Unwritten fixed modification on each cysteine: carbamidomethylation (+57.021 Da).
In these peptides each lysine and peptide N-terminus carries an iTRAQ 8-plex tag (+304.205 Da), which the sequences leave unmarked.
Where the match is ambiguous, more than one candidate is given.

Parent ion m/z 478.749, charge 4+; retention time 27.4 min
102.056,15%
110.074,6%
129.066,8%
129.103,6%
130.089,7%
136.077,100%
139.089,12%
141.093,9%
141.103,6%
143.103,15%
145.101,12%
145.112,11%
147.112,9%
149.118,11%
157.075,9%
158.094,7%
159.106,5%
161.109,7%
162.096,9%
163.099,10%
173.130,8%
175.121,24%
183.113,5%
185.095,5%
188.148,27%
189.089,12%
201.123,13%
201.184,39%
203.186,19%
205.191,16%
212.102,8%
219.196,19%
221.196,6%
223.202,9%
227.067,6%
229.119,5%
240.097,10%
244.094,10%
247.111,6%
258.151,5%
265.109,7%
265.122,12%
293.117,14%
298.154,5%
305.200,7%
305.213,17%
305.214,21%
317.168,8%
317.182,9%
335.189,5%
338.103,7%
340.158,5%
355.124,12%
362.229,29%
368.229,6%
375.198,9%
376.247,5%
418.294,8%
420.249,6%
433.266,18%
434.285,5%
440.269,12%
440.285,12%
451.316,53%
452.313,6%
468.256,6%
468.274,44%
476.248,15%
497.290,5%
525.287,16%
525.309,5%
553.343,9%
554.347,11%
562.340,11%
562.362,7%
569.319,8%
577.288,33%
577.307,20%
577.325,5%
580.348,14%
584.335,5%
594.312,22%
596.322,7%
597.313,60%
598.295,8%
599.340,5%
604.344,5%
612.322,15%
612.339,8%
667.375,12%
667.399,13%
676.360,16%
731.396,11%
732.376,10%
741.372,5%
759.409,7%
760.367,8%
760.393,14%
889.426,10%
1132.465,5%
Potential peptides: {"YEYEQDLSEK": "99%"}
Elemental formula: C71[13C]14H130N18[15N]2O29
Explained intensity: 29%
Backbone bonds with an ion: 6 of 9
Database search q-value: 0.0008
Protein: MICOS complex subunit MIC60 (IMMT, A0ABI7VZU1)
Residues: 506-515
Explained peaks:
- 102.056: imm(E)
- 136.077: imm(Y)
- 305.213: tag ion
- 434.285: y1-NH3
- 440.285: a1
- 451.316: y1
- 468.274: b1
- 562.340: y2-H2O
- 569.319: a2
- 597.313: b2
- 667.399: y3
- 732.376: a3
- 760.393: b3
- 889.426: b4

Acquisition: The sample analysed here came from Felis catus. Experimental condition: time: 7 days post-infection. The protease here was trypsin. The instrument was TripleTOF 5600.